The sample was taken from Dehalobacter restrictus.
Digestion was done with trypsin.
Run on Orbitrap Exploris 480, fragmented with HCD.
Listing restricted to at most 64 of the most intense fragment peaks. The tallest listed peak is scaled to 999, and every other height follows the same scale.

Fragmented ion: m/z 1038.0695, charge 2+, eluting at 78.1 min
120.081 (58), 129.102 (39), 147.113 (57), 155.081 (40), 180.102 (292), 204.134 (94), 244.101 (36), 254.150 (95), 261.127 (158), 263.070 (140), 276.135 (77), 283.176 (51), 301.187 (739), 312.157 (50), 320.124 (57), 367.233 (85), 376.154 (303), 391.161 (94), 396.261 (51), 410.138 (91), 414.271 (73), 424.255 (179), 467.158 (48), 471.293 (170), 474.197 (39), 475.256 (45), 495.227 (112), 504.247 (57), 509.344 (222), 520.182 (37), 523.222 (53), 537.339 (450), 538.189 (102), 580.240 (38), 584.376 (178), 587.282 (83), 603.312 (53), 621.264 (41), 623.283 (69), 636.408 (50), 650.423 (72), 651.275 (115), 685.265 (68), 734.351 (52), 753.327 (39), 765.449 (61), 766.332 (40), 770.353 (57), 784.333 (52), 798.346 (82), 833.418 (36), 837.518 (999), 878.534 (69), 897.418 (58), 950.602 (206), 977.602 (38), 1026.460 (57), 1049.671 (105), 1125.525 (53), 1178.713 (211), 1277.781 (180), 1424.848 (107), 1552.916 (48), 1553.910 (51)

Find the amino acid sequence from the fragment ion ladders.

The precursor ion (m/z 1038.0695, charge 2+) has a neutral mass of 2074.124 Da.

We read the y series from the C-terminus, starting from water plus a proton (19.018):
y1 147.113: +128.095 = K
y2 204.134: +57.021 = G
y3 301.187: +97.053 = P
y4 414.271: +113.084 = L/I
y5 471.293: +57.022 = G
y6 584.376: +113.083 = L/I
y ion 837.518: +253.142 = a gap that could be P + R
y ion 950.602: +113.084 = L/I
y ion 1049.671: +99.069 = V
y ion 1178.713: +129.042 = E
y ion 1277.781: +99.068 = V
y ion 1424.848: +147.067 = F
y ion 1552.916: +128.068 = a gap that could be Q, or A + G
MH+ minus the last y ion: 522.22 = residues not identified by this step

b series, read from the N-terminus, beginning at a proton (1.007):
b2 261.127: +260.120 = a gap that could be L/I + M(+15.99), or P + Y
b3 376.154: +115.027 = D
b4 523.222: +147.068 = F
b5 580.240: +57.018 = G
b6 651.275: +71.035 = A
b7 798.346: +147.071 = F
b8 897.418: +99.072 = V
b9 1026.460: +129.042 = E
b10 1125.525: +99.065 = V

The steps fix [260.120 Da]DFGAFVEVL[253.142 Da]LGLPGK, where a mass stands for residues that they leave open. Leu and Ile weigh the same, so both are written L.

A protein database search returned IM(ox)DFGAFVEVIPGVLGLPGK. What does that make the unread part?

260.120: IM(ox), 260.119 by calculation
253.142: PGV, 253.143 by calculation
Its calculated mass is 2074.117 Da, and the precursor gives 2074.124.

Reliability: 0.99
Fragment matches: y(9)+ at 837.518, y(3)+ at 301.187, int. PGVLGL at 537.339, b(3)+ at 376.154, y(12)+ at 1178.713, y(10)+ at 950.602, y(13)+ at 1277.781, int. PGVLG at 424.255, y(6)+ at 584.376, y(5)+ at 471.293, b(2)+ at 261.127, int. M(ox)D at 263.070, b(6)+ at 651.275, a(4)+ at 495.227, y(14)+ at 1424.848, y(11)+ at 1049.671, int. PGV at 254.150, y(2)+ at 204.134, int. DFGA at 391.161, int. M(ox)DF at 410.138, int. VIPG at 367.233, b(6)-CH4SO+ at 587.282, b(7)+ at 798.346, int. FGA at 276.135, y(4)+ at 414.271, a(6)+ at 623.283, F immonium at 120.081, b(8)+ at 897.418, y(1)+ at 147.113, int. DFG at 320.124, a(7)+ at 770.353, b(9)+ at 1026.460, b(4)+ at 523.222, b(10)+ at 1125.525, b(7)-CH4SO+ at 734.351, y(4)-H2O+ at 396.261, y(16)+ M+1 at 1553.910, y(3)-H2O+ at 283.176, b(3)-CH4SO+ at 312.157, y(16)+ at 1552.916, int. M(ox)DFG at 467.158, int. FVEV at 475.256, int. PG at 155.081, y(1)-H2O+ at 129.102, b(5)+ at 580.240, b(8)-CH4SO+ at 833.418